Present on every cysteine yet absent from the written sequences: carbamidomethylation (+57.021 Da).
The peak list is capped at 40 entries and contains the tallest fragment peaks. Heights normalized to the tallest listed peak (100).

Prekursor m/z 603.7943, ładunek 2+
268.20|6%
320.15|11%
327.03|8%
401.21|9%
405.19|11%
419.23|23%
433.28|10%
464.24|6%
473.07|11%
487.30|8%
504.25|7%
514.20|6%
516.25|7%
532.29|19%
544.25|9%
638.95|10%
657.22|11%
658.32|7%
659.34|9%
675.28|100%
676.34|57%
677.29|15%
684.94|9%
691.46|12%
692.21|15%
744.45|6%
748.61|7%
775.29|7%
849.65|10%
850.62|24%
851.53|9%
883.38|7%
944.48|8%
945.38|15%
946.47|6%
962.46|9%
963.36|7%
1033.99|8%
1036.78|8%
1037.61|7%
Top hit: ITAFVPNDGCL (prob. 0.80)
Peaks accounted for:
mz,ion
268.20,b3-H2O
405.19,a4
433.28,b4
464.24,y4
504.25,a5
514.20,b5-H2O
532.29,b5
657.22,y6-H2O
675.28,y6
676.34,y6 iso1

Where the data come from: The sample material stems from Homo sapiens. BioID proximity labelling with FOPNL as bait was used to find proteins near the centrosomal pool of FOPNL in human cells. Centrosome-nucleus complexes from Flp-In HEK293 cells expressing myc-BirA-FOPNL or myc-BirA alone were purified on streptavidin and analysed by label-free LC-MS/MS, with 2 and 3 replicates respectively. Digest: trypsin. Acquisition details: instrument Orbitrap Fusion, fragmentation CID. Low-resolution MS/MS; allow 0.5 m/z on fragment masses.